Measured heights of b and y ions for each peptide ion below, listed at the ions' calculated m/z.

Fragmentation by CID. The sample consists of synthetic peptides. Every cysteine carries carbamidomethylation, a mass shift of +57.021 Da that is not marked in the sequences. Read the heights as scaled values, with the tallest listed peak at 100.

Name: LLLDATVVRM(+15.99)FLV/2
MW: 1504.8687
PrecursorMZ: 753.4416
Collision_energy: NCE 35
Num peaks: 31
227.175 1 b2
231.170 3 y2
340.259 1 b3
378.239 1 y3
390.725 1 y6^2
440.260 1 y7^2
455.286 6 b4
491.308 1 b9^2
525.274 8 y4
526.302 6 y9^2
526.324 6 b5
564.826 47 b10^2
627.371 4 b6
638.360 100 b11^2
640.358 16 y11^2
681.375 45 y5
694.902 100 b12^2
696.900 4 y12^2
726.440 29 b7
780.444 24 y6
825.508 8 b8
879.512 7 y7
980.560 10 y8
981.609 15 b9
1051.597 5 y9
1128.645 9 b10
1166.624 5 y10
1275.713 24 b11
1279.708 3 y11
1388.797 1 b12
1392.792 1 y12

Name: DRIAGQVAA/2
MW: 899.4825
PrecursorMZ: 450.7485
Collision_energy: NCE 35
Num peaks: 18
161.092 5 y2
257.143 1 b5^2
260.160 3 y3
272.135 1 b2
321.172 1 b6^2
370.706 12 b7^2
385.219 2 b3
388.219 1 y4
393.235 1 y8^2
406.225 100 b8^2
445.241 1 y5
456.257 1 b4
513.278 1 b5
516.278 1 y6
629.362 1 y7
641.337 6 b6
740.405 17 b7
811.442 1 b8

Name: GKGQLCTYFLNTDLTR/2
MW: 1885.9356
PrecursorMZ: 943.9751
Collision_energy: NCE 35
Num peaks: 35
276.167 2 y2
371.204 4 b4
389.251 23 y3
484.288 9 b5
490.264 1 y8^2
504.278 9 y4
528.253 3 b9^2
605.325 18 y5
622.320 2 y10^2
641.816 4 b11^2
644.318 13 b6
692.340 2 b12^2
702.335 9 y11^2
719.368 51 y6
745.366 14 b7
758.877 3 y12^2
822.906 5 y13^2
832.452 57 y7
851.417 12 y14^2
908.429 32 b8
915.464 21 y15^2
979.521 97 y8
1055.498 25 b9
1142.584 62 y9
1168.582 33 b10
1243.632 88 y10
1282.625 15 b11
1383.673 7 b12
1403.662 100 y11
1498.699 28 b13
1516.746 46 y12
1611.784 5 b14
1644.805 7 y13
1701.827 21 y14
1712.831 8 b15

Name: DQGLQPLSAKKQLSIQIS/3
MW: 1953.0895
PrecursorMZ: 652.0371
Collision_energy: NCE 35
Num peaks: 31
219.134 2 y2
244.093 7 b2
301.114 4 b3
347.193 1 y3
414.198 3 b4
460.277 1 y4
519.783 1 b10^2
542.257 4 b5
547.309 4 y5
558.343 2 y10^2
601.859 5 y11^2
639.310 2 b6
658.401 1 y12^2
660.393 1 y6
704.401 4 b13^2
706.927 17 y13^2
747.917 2 b14^2
752.394 1 b7
770.956 23 y14^2
788.451 2 y7
804.459 6 b15^2
839.426 1 b8
856.009 100 y16^2
868.489 29 b16^2
910.463 1 b9
916.546 2 y8
925.031 10 b17^2
1038.558 1 b10
1044.641 1 y9
1166.653 1 b11
1202.710 1 y11

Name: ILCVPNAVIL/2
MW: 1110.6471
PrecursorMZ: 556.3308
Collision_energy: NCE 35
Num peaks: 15
227.175 4 b2
245.186 33 y2
344.254 4 y3
387.206 9 b3
415.292 3 y4
486.274 53 b4
583.327 2 b5
626.387 74 y6
697.370 4 b6
725.456 3 y7
768.407 16 b7
867.476 100 b8
885.486 2 y8
980.560 31 b9
998.570 2 y9

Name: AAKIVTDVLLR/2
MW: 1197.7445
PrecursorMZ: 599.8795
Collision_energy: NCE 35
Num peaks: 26
175.119 1 y1
242.168 1 b5^2
271.176 9 b3
288.203 3 y2
308.195 1 y5^2
350.205 1 b7^2
358.719 1 y6^2
384.261 47 b4
401.287 4 y3
408.253 1 y7^2
456.282 1 b9^2
483.329 22 b5
500.355 17 y4
528.842 42 y9^2
564.361 5 y10^2
584.377 5 b6
615.382 11 y5
699.404 9 b7
716.430 39 y6
798.472 3 b8
815.499 100 y7
911.556 4 b9
928.583 55 y8
1024.640 3 b10
1056.678 1 y9
1127.715 1 y10